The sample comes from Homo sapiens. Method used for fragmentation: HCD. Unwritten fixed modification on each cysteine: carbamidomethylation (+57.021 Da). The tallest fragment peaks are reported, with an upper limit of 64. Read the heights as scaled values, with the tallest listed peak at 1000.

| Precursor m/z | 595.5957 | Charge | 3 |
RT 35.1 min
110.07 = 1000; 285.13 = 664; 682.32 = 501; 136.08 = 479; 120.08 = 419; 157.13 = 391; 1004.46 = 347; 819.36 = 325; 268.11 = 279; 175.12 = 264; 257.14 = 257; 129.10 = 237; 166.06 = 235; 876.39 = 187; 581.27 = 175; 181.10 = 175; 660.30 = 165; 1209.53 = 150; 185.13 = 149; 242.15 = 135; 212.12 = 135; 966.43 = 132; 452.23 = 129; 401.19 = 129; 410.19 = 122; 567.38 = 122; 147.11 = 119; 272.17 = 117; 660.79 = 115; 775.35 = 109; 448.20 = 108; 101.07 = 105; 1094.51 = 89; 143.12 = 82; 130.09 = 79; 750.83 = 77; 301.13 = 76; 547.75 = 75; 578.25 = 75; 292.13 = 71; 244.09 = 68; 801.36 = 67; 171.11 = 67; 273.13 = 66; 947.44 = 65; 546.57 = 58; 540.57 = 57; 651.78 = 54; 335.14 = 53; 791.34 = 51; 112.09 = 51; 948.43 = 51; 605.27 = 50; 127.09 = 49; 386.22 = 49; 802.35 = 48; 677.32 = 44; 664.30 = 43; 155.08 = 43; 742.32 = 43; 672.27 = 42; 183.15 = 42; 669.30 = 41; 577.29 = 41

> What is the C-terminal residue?
R = arginine.

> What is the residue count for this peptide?
A total of 14 residues.

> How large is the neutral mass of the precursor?
With 1.00728 as the proton mass, (m/z − 1.00728) × 3 = 1783.765 Da.

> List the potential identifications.
1. FHYQDGAFHTEYNR	confident, 99%

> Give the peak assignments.
* 175.12 = y1+ +R
* 452.23 = y3+ +YN
* 581.27 = y4+ +E
* 682.32 = y5+ +T
* 410.19 = y6++ +H
* 966.43 = y7+ +F
* 1094.51 = y9+ +GA
* 547.75 = y9++
* 1209.53 = y10+ +D
* 605.27 = y10++
* 669.30 = y11++ +Q
* 750.83 = y12++ +Y
* 546.57 = y13+++ +H
* 285.13 = b2+ +FH
* 448.20 = b3+ +Y
* 801.36 = y6-H2O+
* 802.35 = y6-NH3+
* 401.19 = y6-H2O++
* 948.43 = y7-H2O+
* 660.79 = y11-NH3++
* 742.32 = y12-NH3++
* 257.14 = a2+
* 244.09 = QD internal
* 273.13 = HY-CO internal
* 292.13 = YQ internal
* 301.13 = HY internal
* 101.07 = immonium Q
* 110.07 = immonium H
* 112.09 = immonium R-NH3
* 120.08 = immonium F
* 136.08 = immonium Y